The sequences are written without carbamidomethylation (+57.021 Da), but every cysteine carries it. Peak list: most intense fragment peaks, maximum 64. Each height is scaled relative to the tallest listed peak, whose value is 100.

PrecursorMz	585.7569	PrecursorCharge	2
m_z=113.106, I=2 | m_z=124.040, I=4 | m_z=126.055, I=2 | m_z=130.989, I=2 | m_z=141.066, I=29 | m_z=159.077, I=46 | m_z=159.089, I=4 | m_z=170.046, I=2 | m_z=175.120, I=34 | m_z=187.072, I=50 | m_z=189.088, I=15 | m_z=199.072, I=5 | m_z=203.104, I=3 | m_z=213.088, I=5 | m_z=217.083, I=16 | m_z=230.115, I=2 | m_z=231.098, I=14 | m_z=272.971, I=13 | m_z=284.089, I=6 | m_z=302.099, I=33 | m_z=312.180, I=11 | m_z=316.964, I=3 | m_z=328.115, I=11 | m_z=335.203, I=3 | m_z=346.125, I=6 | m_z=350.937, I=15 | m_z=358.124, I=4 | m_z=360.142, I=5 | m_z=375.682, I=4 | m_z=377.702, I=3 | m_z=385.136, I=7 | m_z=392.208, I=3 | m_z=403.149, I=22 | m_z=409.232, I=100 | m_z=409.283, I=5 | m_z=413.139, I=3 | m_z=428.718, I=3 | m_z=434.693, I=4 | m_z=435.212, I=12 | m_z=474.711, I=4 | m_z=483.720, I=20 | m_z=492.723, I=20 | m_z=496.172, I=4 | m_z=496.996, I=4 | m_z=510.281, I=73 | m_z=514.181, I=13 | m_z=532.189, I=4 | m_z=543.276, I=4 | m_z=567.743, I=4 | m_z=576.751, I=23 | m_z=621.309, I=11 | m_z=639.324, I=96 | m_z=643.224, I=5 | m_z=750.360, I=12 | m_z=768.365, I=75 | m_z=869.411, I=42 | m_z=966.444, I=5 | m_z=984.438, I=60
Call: GEDTEETPHR
Estimated confidence: confident
Modifications: none
Molecular formula: C46H71N15O21
Error: +3.7 ppm
Taxon: Homo sapiens
Order not fixed by the main ion series: G1-E2
Assignments:
* 175.120 = y(1)
* 312.180 = y(2)
* 409.232 = y(3)
* 510.281 = y(4)
* 639.324 = y(5)
* 768.365 = y(6)
* 869.411 = y(7)
* 435.212 = y(7)^2+
* 984.438 = y(8)
* 492.723 = y(8)^2+
* 187.072 = b(2)
* 302.099 = b(3)
* 403.149 = b(4)
* 532.189 = b(5)
* 392.208 = y(3)-NH3
* 621.309 = y(5)-H2O
* 750.360 = y(6)-H2O
* 375.682 = y(6)-H2O^2+
* 966.444 = y(8)-H2O
* 483.720 = y(8)-H2O^2+
* 284.089 = b(3)-H2O
* 385.136 = b(4)-H2O
* 514.181 = b(5)-H2O
* 643.224 = b(6)-H2O
* 159.077 = a(2)
* 576.751 = p-H2O^2+
* 189.088 = int. DT-CO
* 199.072 = int. DT-H2O
* 203.104 = int. TE-CO
* 213.088 = int. TE-H2O
* 217.083 = int. DT
* 231.098 = int. TE
* 328.115 = int. EDT-H2O
* 346.125 = int. EDT
* 360.142 = int. TEE

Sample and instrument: Taxonomy: Homo sapiens. The technique used to fragment the peptides was HCD.